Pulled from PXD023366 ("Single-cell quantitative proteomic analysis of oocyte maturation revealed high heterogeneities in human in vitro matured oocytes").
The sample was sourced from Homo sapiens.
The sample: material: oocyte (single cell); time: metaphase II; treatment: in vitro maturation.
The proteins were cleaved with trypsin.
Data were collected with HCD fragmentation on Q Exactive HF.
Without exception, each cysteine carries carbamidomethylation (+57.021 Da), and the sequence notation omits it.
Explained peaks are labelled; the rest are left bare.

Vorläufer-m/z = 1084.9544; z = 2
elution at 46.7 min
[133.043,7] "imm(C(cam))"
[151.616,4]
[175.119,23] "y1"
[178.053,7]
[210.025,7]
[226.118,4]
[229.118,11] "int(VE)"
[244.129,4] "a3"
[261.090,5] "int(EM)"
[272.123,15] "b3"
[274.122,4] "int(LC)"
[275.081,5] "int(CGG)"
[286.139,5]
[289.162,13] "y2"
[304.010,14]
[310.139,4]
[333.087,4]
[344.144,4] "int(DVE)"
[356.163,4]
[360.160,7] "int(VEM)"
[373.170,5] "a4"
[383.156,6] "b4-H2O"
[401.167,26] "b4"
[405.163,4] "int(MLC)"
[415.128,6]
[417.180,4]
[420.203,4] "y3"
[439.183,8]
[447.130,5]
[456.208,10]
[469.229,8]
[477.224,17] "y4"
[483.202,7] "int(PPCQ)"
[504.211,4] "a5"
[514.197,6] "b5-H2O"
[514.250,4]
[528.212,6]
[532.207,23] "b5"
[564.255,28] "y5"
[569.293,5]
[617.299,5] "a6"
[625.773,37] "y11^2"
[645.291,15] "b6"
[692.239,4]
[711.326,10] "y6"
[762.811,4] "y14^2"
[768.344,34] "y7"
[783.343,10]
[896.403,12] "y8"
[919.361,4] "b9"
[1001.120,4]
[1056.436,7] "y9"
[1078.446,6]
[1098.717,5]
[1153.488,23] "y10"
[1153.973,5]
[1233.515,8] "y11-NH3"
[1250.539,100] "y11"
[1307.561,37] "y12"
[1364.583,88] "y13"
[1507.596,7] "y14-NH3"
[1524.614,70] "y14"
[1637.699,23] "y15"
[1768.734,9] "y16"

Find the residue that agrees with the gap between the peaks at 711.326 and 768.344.
Subtraction gives 57.018, which matches the residue mass of glycine (G) (57.021).

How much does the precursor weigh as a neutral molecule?
Neutral mass: 2167.894 Da; formula: (m/z − 1.00728) × 2.

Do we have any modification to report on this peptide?
No reportable modification.

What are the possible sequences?
- GDVEMLCGGPPCQGFSGMNR, 99%

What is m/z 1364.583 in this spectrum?
At m/z 1364.583 the ion is y13, which denotes the last 13 residues (GGPPCQGFSGMNR), charge 1+.